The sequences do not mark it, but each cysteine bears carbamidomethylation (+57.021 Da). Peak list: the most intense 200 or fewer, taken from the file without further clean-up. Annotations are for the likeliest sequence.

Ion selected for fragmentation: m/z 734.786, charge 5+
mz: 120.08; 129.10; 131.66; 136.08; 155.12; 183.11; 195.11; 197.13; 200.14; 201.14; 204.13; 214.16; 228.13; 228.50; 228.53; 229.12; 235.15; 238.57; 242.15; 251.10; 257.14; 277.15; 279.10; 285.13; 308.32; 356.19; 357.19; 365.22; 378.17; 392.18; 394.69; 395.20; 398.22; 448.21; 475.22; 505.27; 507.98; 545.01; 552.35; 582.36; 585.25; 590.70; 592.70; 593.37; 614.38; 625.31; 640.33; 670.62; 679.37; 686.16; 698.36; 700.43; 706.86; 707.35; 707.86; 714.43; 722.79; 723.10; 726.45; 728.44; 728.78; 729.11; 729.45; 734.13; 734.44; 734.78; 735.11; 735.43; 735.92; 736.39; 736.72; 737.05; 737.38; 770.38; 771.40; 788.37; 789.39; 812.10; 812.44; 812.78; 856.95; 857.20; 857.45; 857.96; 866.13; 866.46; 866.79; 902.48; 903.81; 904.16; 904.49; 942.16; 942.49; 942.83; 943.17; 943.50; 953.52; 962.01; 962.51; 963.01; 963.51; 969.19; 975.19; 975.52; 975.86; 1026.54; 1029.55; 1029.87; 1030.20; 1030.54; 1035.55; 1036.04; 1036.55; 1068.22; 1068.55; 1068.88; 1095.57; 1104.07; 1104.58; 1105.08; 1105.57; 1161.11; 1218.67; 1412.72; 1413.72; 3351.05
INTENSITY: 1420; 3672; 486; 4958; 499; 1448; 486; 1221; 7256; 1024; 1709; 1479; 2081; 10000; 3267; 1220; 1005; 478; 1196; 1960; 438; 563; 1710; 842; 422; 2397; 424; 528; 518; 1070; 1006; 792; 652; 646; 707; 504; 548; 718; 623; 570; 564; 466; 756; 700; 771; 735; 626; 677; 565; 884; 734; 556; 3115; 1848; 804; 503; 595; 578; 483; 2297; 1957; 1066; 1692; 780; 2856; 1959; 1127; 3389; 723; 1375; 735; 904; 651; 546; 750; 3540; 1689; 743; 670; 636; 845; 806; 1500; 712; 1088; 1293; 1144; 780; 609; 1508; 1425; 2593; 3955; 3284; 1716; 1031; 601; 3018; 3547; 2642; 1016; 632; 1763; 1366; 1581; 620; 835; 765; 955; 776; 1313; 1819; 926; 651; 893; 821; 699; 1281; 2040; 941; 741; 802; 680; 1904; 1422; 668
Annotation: 204.13: y2, 448.21: y4, 788.37: y7, 394.69: y7++, 1412.72: y13, 706.86: y13++, 962.01: y18++, 1035.55: y19++, 1104.07: y20++, 736.39: y20+++, 866.13: y23+++, 903.81: y24+++, 942.16: y25+++, 975.19: y26+++, 1029.55: y27+++, 228.13: b2, 356.19: b3, 129.10: y1-H2O, 770.38: y7-H2O, 1026.54: y19-H2O++, 1095.57: y20-NH3++, 200.14: a2, 378.17: DYV internal, 392.18: LDY internal, 398.22: IHF internal, 585.25: PKDEN(deam) internal, 120.08: immonium F, 136.08: immonium Y, 201.14: a2 M+1, 395.20: y7++ M+1, 866.46: y23+++ M+1, 866.79: y23+++ M+2, 942.49: y25+++ M+1, 942.83: y25+++ M+2, 962.51: y18++ M+1, 963.01: y18++ M+2, 963.51: y18++ M+3, 975.52: y26+++ M+1, 975.86: y26+++ M+2, 1029.87: y27+++ M+1, 1030.20: y27+++ M+2, 1036.04: y19++ M+1, 1036.55: y19++ M+2, 1104.58: y20++ M+1, 1105.08: y20++ M+2, 1413.72: y13 M+1
Rank 1: NLQLDYVDLYLIHFPVSVKPGEEVIPKDEN(deam)GK (90%)
Molecular formula: C169H261N39O52; Calculated mass: 3668.8978 Da; Residues whose order the peaks leave open: N1-L2, L4-D5, Y10-I12, P15-K19, P20-I25, P26-D28, E29-N30, G31-K32

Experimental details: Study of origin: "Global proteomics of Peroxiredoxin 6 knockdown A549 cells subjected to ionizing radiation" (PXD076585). Derived from Homo sapiens. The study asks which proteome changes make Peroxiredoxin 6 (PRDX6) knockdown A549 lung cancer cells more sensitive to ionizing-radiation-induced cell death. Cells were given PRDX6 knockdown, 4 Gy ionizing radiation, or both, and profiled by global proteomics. The sample: strain: A549; material: cells. Digestion: trypsin. Setup: Orbitrap Exploris 480, HCD.